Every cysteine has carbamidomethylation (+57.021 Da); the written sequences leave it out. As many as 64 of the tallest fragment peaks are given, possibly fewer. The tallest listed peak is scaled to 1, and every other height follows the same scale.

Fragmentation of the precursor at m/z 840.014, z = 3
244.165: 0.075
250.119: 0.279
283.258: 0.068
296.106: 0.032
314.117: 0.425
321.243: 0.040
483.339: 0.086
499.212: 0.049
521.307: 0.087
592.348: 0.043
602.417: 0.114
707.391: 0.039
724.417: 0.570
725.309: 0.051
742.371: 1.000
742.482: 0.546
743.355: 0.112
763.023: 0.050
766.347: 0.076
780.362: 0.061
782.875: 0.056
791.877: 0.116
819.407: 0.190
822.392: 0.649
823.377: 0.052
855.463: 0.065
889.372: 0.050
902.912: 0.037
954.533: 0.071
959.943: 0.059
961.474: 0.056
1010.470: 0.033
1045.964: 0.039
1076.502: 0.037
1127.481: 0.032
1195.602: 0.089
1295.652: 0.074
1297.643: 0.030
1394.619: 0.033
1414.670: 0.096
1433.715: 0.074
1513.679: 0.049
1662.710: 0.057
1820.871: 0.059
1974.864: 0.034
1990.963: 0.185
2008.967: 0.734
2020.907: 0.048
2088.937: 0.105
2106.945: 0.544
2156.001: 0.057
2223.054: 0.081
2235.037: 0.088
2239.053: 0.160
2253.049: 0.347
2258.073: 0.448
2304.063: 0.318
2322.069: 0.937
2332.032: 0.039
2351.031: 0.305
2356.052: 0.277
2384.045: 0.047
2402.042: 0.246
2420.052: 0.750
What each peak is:
| m/z | ion |
|---|---|
| 283.26 | y2 |
| 314.12 | b3-H3PO4 |
| 483.34 | y4 |
| 766.35 | y13(2+) |
| 855.46 | y7 |
| 889.37 | b9-H3PO4 |
| 902.91 | y16(2+) |
| 954.53 | y8 |
| 959.94 | y17(2+) |
| 961.47 | y18-H3PO4(2+) |
| 1010.47 | y18(2+) |
| 1127.48 | y20(2+) |
| 1195.60 | y11-H3PO4 |
| 1394.62 | y12 |
| 1433.72 | y13-H3PO4 |
| 1513.68 | y13-H2O |
| 1820.87 | y17-H3PO4 |
| 2008.97 | y19-H3PO4 |
| 2088.94 | y19-H2O |
| 2106.95 | y19 |
| 2156.00 | y20-H3PO4 |
| 2253.05 | y21-H3PO4 |
| 2351.03 | y21 |
Best hit: S[+79.9663]PM[+15.9949]STNSSVHTGS[+79.9663]DVEQDAEK[+4.0251]K[+4.0251]
Estimated probability: 0.85
Other candidates: S[+79.9663]PM[+15.9949]STNSSVHT[+79.9663]GSDVEQDAEK[+4.0251]K[+4.0251] (0.10)
The doubt is over which residue is modified.
Mods: phosphorylation on S1, oxidation on M3, phosphorylation on S13, a SILAC label on K21 and a SILAC label on K22
Molecular formula: C93H146[2H]8N28O47P2S
Calculated mass: 2517.0219 Da
Matched intensity: 30%
Bonds covered: 12 of 21
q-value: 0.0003
Protein: MYND-type zinc finger-containing chromatin reader ZMYND8 (ZMYND8, Q9ULU4)
Location: 432-453
Organism: Homo sapiens

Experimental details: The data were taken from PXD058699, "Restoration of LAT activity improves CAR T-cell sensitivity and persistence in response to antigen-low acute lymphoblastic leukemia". Species of origin: Homo sapiens. Enzymatic digestion was performed using trypsin. Tandem mass spectra were obtained on Q Exactive HF-X. Fragments with a clear isotope pattern were recalculated as singly charged ions.